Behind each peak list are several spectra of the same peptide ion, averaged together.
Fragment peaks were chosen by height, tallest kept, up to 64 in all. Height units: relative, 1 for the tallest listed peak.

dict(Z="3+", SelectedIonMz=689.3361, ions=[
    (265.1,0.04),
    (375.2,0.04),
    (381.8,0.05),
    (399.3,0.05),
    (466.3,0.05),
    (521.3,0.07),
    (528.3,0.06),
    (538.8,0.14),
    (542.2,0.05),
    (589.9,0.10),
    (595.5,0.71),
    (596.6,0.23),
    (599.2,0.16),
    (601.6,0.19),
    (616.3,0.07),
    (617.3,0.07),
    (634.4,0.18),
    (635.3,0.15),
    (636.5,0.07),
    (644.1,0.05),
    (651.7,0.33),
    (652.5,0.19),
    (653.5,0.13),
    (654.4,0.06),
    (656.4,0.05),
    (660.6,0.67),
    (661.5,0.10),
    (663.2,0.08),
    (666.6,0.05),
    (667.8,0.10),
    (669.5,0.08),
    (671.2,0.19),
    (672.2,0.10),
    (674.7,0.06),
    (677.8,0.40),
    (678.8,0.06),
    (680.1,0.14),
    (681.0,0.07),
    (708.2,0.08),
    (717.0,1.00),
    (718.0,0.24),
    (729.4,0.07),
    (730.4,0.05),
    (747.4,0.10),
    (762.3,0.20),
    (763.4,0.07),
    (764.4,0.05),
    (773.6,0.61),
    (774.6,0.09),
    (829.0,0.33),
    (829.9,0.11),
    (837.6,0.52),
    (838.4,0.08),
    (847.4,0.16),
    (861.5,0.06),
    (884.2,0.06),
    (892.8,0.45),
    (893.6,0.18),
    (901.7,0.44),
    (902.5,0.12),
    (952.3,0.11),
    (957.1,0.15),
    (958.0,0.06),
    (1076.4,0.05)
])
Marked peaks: y3 +HSR (399.3), y4 +E (528.3), y5 +A (599.2), y6 +Y (762.3), y6²⁺ (381.8), y7 +V (861.5), y9 +SQ (1076.4), y9²⁺ (538.8), y11²⁺ +QD (660.6), y12²⁺ +I (717.0), y13²⁺ +L (773.6), y14²⁺ +Q (837.6), y15²⁺ +Q (901.7), y15³⁺ (601.6), y16²⁺ +T (952.3), b2 +YT (265.1), b4 +QQ (521.3), b5 +L (634.4), b6 +I (747.4), b3-H2O (375.2), b5-H2O (616.3), b5-NH3 (617.3), b6-H2O (729.4), a7 (847.4), y6 M+1 (763.4)
Best candidate: YTQQLIQDSQVYAEHSR - 99%
Mods: none
Source protein: SAGA complex/transcription factor TFIID complex subunit Taf9 (taf9, Q09869)
Protein's organism: Schizosaccharomyces pombe
Residues whose order the peaks leave open: Q7-D8, S9-Q10, H15-R17

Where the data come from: Sample from Schizosaccharomyces pombe. These are CID spectra. Low-resolution MS/MS; allow 0.5 m/z on fragment masses.